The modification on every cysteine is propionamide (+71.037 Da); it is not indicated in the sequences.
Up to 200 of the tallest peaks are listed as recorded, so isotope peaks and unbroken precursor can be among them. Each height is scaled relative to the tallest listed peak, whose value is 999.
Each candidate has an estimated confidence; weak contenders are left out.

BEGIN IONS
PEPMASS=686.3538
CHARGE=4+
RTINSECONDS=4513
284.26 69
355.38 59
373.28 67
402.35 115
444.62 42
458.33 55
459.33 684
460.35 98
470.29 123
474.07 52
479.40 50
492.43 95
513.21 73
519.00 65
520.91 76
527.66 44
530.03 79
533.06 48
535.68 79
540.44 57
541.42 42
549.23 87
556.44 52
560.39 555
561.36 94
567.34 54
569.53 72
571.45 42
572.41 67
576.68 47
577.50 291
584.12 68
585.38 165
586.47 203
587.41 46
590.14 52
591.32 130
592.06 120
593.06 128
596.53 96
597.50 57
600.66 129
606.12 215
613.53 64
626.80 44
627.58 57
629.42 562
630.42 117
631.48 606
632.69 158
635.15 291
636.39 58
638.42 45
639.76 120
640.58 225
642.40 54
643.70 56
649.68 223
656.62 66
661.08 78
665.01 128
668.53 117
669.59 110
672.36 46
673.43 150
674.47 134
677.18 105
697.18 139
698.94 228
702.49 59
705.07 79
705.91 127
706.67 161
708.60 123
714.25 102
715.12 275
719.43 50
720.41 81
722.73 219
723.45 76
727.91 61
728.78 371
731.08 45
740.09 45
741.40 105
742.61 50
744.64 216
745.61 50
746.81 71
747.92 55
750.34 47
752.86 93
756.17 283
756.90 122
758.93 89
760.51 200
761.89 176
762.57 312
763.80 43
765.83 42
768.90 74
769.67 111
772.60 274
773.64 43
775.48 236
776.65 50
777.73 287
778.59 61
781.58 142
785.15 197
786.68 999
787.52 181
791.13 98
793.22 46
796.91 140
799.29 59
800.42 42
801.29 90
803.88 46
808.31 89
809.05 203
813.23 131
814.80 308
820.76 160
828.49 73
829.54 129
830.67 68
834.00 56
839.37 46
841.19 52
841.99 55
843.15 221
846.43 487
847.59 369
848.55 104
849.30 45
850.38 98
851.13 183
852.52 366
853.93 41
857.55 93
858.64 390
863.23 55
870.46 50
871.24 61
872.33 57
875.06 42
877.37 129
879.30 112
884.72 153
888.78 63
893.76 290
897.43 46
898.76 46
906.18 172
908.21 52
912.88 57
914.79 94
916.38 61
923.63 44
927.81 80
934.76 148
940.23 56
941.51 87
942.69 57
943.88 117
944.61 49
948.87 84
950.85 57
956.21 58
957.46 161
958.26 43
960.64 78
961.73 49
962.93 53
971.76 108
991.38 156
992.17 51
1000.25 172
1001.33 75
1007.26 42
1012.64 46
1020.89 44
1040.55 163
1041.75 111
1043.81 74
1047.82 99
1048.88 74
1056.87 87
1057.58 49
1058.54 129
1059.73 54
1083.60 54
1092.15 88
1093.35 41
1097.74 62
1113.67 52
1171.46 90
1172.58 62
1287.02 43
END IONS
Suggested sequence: GILADDPFQTIDQEGVGELIATGINR
Assignment confidence: 99%
Modified residues: none; Molecular formula: C119H192N32O42; Calculated monoisotopic mass: 2741.3872 Da; Order taken from the database: G1-L3, P7-F8, G15-V16, I24-R26
Fragment ions:
  284.26 b3
  355.38 b4
  402.35 y3
  459.33 y4
  460.35 y4 13C
  470.29 b5
  560.39 y5
  561.36 y5 13C
  585.38 b6
  631.48 y6
  665.01 y13^2
  728.78 y14^2
  744.64 y7
  745.61 y7 13C
  772.60 b14^2
  786.68 y15^2
  829.54 b8
  830.67 b8 13C
  843.15 y16^2
  850.38 b16^2
  857.55 y8
  879.30 b17^2
  893.76 y17^2
  957.46 b9 or y18^2
  1000.25 b19^2
  1040.55 b10-H2O
  1041.75 b10-H2O 13C
  1056.87 b20^2
  1058.54 b10
  1059.73 b10 13C
  1092.15 b21^2
  1171.46 b23^2 or b11

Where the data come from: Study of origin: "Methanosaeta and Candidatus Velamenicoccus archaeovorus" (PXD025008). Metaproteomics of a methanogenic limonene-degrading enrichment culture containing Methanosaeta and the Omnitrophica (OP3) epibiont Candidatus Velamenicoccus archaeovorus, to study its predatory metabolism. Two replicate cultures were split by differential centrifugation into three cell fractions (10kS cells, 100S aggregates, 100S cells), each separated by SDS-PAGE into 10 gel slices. Enzyme: trypsin. Instrument = LTQ Orbitrap Velos; fragmentation = CID. Expect fragment mass errors of up to 0.5 m/z.